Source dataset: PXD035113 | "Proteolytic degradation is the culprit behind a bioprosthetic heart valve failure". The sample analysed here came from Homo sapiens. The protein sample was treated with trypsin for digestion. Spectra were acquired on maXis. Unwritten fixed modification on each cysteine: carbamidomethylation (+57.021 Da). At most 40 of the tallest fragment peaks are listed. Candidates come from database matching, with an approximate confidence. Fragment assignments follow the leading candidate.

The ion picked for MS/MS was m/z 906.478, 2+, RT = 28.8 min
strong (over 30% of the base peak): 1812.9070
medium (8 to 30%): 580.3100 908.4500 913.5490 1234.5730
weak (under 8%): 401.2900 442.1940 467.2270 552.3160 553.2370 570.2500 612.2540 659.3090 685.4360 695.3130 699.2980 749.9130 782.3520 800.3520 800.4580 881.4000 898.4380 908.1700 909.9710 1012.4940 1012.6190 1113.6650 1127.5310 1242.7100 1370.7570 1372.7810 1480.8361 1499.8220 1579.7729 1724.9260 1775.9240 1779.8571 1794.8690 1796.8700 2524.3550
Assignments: y8 = 913.5490, y10 = 1113.6650, y11 = 1242.7100, y6 = 685.4360, y7 = 800.4580, b6 = 699.2980, b5 = 570.2500, y9 = 1012.6190, b4 = 442.1940, y12 = 1370.7570, b10 = 1127.5310, y15 = 1724.9260, b8-H2O = 881.4000, b9 = 1012.4940, y3 = 401.2900, b7 = 800.3520, y13++ = 749.9130, y13-H2O = 1480.8361
Leading candidate: SPEQQETVLDGNLIIR [confident]
Elemental formula: C77H130N22O28 | Backbone bonds with an ion: 10 of 15 | Species: Homo sapiens